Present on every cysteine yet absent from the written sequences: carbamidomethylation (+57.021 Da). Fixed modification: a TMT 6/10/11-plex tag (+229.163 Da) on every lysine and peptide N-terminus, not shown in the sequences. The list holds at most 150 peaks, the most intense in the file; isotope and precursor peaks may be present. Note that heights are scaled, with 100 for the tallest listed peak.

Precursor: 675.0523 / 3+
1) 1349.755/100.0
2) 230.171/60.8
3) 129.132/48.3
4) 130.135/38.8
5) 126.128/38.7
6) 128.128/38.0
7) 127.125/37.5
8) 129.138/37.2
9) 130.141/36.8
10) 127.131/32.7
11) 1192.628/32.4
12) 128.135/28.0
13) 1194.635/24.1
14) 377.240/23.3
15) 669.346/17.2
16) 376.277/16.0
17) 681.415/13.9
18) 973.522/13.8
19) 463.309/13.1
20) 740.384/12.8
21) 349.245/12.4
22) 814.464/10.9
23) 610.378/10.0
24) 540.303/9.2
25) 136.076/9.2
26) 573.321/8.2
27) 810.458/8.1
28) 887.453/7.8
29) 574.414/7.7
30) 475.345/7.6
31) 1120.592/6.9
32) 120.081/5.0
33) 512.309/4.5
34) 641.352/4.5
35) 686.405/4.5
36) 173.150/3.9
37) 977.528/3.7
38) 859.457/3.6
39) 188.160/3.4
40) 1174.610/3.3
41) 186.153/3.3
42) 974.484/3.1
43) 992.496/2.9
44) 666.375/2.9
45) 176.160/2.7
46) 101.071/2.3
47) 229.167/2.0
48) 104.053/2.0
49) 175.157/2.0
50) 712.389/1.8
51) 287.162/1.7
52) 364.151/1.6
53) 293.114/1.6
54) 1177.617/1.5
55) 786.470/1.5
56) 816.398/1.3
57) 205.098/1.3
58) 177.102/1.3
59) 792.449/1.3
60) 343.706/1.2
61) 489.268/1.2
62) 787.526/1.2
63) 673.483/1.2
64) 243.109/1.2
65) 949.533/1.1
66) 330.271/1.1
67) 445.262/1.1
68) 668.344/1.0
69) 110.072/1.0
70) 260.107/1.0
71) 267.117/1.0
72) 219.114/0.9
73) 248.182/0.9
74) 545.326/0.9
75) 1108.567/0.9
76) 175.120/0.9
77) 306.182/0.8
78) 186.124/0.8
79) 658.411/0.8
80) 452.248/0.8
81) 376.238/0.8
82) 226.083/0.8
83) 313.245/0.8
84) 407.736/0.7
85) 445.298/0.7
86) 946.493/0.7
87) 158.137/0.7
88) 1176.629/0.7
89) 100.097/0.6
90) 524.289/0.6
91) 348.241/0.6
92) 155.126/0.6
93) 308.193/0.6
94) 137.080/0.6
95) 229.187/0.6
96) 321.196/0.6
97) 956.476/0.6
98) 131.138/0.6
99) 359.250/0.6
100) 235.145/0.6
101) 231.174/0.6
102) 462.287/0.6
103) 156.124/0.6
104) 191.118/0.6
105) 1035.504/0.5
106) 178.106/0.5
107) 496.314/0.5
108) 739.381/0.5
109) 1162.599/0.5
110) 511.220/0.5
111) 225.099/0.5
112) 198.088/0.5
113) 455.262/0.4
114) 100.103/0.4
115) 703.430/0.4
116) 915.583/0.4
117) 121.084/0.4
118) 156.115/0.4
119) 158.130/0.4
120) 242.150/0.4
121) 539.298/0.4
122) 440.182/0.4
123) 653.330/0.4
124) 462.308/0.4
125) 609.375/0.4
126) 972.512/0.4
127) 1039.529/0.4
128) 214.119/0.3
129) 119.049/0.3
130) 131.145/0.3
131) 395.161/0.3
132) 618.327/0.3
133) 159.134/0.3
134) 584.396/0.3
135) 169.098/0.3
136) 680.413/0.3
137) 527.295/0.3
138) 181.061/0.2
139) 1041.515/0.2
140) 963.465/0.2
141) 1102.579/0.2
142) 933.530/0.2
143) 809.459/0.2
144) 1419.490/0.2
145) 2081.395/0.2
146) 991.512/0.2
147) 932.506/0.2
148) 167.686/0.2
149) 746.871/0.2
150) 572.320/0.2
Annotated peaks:
376.277,y1+ +K
475.345,y2+ +V
574.414,y3+ +V
787.526,y5+ +NV
915.583,y6+ +Q
445.262,b2+ +TN
573.321,b3+ +Q
686.405,b4+ +L
814.464,b5+ +Q
977.528,b6+ +Y
1108.567,b7+ +M
359.250,y1-NH3+
545.326,a3+
658.411,a4+
786.470,a5+
949.533,a6+
101.071,immonium Q
104.053,immonium M
136.076,immonium Y
230.171,intact tag
126.128,reporter
127.125,reporter
127.131,reporter
128.128,reporter
128.135,reporter
129.132,reporter
129.138,reporter
130.135,reporter
130.141,reporter
131.138,reporter
131.145,reporter
137.080,immonium Y isotope
231.174,intact tag isotope
Assignment: TNQLQYMQNVVVK (confidence 90%)
Molecular formula: C84[13C]8H153N21[15N]2O25S
Calculated mass: 2022.1338 Da
Precursor error: +0.6 ppm
Bonds covered: 10 of 12
From protein: Bromodomain-containing protein 3 (BRD3, Q15059)
Protein positions: 36-48
Measured neutral mass: 2022.135 Da

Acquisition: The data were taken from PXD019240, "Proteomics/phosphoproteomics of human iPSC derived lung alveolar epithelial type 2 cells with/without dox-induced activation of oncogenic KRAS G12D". Sample: Homo sapiens. Sample conditions: strain: iPSC line with NKX2-1 GFP and SFTPC tdTomato reporters; material: iPSC-derived alveolar epithelial type 2 cells; genotype: doxycycline-inducible KRAS G12D in AAVS1; extract: whole proteome; tmt mix: doxycycline vs vehicle. Digested with trypsin. The data come from Q Exactive HF-X. Fragment m/z values are singly charged equivalents where a charge could be assigned, and as recorded otherwise.